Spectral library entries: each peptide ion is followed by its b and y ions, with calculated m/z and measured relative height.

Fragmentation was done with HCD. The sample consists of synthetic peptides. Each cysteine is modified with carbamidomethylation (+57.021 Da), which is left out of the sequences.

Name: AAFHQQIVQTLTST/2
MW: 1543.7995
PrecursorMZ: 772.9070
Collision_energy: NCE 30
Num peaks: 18
120.066 15 y1
143.081 8 b2
207.098 34 y2
308.145 24 y3
398.709 23 b7++
427.209 23 b4
448.243 22 b8++
512.272 34 b9++
555.267 23 b5
562.796 60 b10++
650.336 7 y6
669.862 30 b12++
683.326 45 b6
796.410 100 b7
895.478 99 b8
1023.537 62 b9
1124.585 30 b10
1237.669 14 b11

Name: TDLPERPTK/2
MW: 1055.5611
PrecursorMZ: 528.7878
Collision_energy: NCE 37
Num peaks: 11
147.113 3 y1
217.082 44 b2
330.166 2 b3
345.213 4 y3
364.208 37 y6++
420.751 7 y7++
501.314 6 y4
630.357 10 y5
727.410 100 y6
840.494 12 y7
955.521 3 y8

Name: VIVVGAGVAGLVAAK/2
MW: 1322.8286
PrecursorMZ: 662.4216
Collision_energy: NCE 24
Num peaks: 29
147.113 3 y1
213.160 68 b2
218.150 4 y2
289.187 9 y3
312.228 75 b3
388.255 6 y4
411.297 19 b4
457.277 1 y11++
468.318 8 b5
501.340 2 y5
506.811 10 y12++
539.355 12 b6
556.345 23 y13++
558.361 22 y6
596.377 9 b7
612.887 2 y14++
629.398 28 y7
695.445 8 b8
728.466 10 y8
766.482 6 b9
785.488 45 y9
823.504 2 b10
856.525 22 y10
913.547 100 y11
936.588 2 b11
1012.615 53 y12
1035.656 2 b12
1106.693 1 b13
1111.683 30 y13

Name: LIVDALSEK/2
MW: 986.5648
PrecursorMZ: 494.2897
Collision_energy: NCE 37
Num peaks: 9
147.113 28 y1
227.175 47 b2
276.155 20 y2
363.187 81 y3
476.271 23 y4
547.309 53 y5
662.336 46 y6
761.404 100 y7
874.488 10 y8

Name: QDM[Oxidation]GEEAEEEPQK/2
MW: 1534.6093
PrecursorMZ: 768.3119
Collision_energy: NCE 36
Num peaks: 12
147.113 8 y1
244.093 8 b2
275.171 7 y2
372.224 100 y3
391.128 3 b3
501.267 10 y4
630.309 11 y5
759.352 12 y6
830.389 18 y7
959.432 17 y8
1088.474 3 y9
1145.496 11 y10

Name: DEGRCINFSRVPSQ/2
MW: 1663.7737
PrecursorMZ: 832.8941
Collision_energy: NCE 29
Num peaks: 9
147.076 5 y1
331.161 20 y3
618.283 15 b10++
667.817 10 b11++
710.859 45 y12++
759.860 5 b13++
775.381 100 y13++
934.474 5 y8
1207.589 5 y10

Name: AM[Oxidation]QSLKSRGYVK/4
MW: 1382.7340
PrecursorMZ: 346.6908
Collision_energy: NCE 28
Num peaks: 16
147.113 84 y1
246.181 11 y2
306.832 11 b8+++
317.531 7 y8+++
346.542 7 y9+++
355.203 66 y6++
389.228 18 y10+++
419.251 43 y7++
438.240 89 y11+++
459.745 61 b8++
466.266 18 y4
475.793 39 y8++
488.256 73 b9++
519.309 100 y9++
583.338 16 y10++
709.399 9 y6

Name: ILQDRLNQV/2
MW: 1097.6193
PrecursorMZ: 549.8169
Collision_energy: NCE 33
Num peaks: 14
118.086 2 y1
227.175 19 b2
246.145 4 y2
355.234 1 b3
360.188 2 y3
427.248 1 b7++
491.277 1 b8++
626.362 9 b5
629.373 7 y5
744.400 23 y6
853.489 20 b7
872.458 100 y7
981.548 7 b8
985.543 31 y8

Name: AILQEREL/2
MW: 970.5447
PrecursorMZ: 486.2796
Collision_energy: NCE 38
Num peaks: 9
132.102 7 y1
185.128 30 b2
298.213 1 b3
417.246 17 y3
546.288 35 y4
674.347 83 y5
711.415 2 b6
787.431 100 y6
900.515 3 y7

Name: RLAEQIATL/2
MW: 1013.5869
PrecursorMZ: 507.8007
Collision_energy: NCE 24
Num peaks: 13
132.102 14 y1
233.150 64 y2
299.669 6 b5++
304.187 8 y3
341.230 2 b3
356.211 22 b6++
391.730 31 b7++
442.253 40 b8++
470.272 3 b4
598.331 32 b5
711.415 52 b6
782.452 100 b7
883.500 26 b8

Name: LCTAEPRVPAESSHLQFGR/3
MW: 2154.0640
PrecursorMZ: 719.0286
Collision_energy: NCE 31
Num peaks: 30
175.119 7 y1
232.140 1 y2
274.122 25 b2
375.170 6 b3
379.209 15 y3
422.725 4 y7++
446.207 1 b4
466.241 8 y8++
507.267 16 y4
614.807 5 y11++
620.352 21 y5
757.410 8 y6
768.367 4 b14++
790.918 65 y14++
824.909 2 b15++
828.403 1 b7
844.442 5 y7
855.440 10 y15++
888.939 1 b16++
890.958 31 y16++
927.472 3 b8
931.474 10 y8
941.482 100 y17++
1021.497 25 y18++
1060.517 3 y9
1095.562 2 b10
1224.604 3 b11
1228.607 5 y11
1327.675 1 y12
1398.668 4 b13

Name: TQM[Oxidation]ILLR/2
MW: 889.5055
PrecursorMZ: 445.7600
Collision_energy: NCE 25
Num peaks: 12
175.119 13 y1
230.114 54 b2
288.203 15 y2
331.207 4 y5++
377.149 10 b3
395.236 15 y6++
401.287 22 y3
490.233 4 b4
514.371 30 y4
603.317 3 b5
661.407 100 y5
789.465 4 y6

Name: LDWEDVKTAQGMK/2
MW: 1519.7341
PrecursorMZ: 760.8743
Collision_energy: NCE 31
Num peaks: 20
147.113 16 y1
229.118 16 b2
278.153 5 y2
335.175 21 y3
415.198 16 b3
463.233 5 y4
489.258 5 y9++
534.270 16 y5
544.240 11 b4
553.779 11 y10++
635.318 37 y6
646.819 100 y11++
659.267 16 b5
704.332 42 y12++
758.336 11 b6
763.413 53 y7
862.482 26 y8
977.508 47 y9
1106.551 32 y10
1292.630 11 y11

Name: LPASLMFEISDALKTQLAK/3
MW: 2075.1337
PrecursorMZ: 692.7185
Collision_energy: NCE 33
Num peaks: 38
147.113 43 y1
211.144 54 b2
218.150 43 y2
282.181 20 b3
331.234 19 y3
344.721 8 y6++
369.213 44 b4
401.263 5 y7++
436.782 20 y8++
459.293 14 y4
482.297 9 b5
494.295 6 y9++
537.811 25 y10++
560.340 65 y5
594.353 31 y11++
613.338 15 b6
658.875 31 y12++
688.435 65 y6
732.409 79 y13++
760.406 11 b7
797.929 83 y14++
801.519 35 y7
809.431 3 b15++
854.471 24 y15++
872.556 33 y8
889.449 44 b8
897.987 93 y16++
933.506 68 y17++
982.032 29 y18++
987.583 44 y9
1002.533 5 b9
1074.615 100 y10
1187.699 40 y11
1204.592 3 b11
1275.629 5 b12
1316.742 28 y12
1463.810 19 y13
1594.851 3 y14